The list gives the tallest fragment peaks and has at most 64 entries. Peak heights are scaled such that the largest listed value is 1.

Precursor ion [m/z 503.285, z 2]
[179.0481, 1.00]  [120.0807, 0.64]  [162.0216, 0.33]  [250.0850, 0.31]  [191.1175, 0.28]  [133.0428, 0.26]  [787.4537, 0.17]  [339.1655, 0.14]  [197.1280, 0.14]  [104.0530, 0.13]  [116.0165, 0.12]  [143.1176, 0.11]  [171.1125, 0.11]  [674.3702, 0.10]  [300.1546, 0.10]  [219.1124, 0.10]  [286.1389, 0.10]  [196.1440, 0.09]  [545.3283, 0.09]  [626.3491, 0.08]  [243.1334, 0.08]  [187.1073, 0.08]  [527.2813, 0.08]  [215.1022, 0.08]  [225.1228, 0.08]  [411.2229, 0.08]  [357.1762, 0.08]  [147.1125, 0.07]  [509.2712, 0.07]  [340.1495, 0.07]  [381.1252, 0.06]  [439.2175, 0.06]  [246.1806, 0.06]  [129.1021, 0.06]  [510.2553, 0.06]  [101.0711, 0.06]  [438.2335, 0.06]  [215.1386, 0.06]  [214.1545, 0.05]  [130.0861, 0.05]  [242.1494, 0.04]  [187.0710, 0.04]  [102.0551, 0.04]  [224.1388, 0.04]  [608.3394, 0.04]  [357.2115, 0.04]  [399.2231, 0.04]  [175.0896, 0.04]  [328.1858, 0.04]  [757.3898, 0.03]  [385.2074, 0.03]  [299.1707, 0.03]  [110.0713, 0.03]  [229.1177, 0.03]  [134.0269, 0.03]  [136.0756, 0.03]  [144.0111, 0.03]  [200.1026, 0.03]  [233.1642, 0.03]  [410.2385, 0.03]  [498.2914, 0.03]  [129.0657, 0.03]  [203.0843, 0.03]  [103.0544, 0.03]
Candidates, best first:
1. AFLEGLEVK, 99%
Elemental formula: C47H76N10O14 | Theoretical neutral mass: 1004.5542 Da | Intensity explained: 28% | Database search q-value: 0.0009 | Source protein: Bm10721 (Bm10721, A0A1P6BHJ0)
Ions assigned:
- imm. F, 120.0807
- a2+, 191.1175
- y7+, 787.4537
- y6+, 674.3702
- internal LEG, 300.1546
- b2+, 219.1124
- y5+, 545.3283
- y1+, 147.1125
- y2+, 246.1806
- y1-H2O+, 129.1021
- y1-NH3+, 130.0861
- imm. E, 102.0551
- y3-H2O+, 357.2115
- internal GLEV, 399.2231

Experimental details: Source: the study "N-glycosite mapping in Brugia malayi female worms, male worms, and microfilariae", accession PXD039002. The sample analysed here came from Brugia malayi. Experimental condition: material: microfilariae; time: microfilariae; treatment: PNGase F deglycosylation in 18O water; extract: total tryptic peptides (no enrichment). Proteins were digested with trypsin. Data were collected with HCD fragmentation on Q Exactive.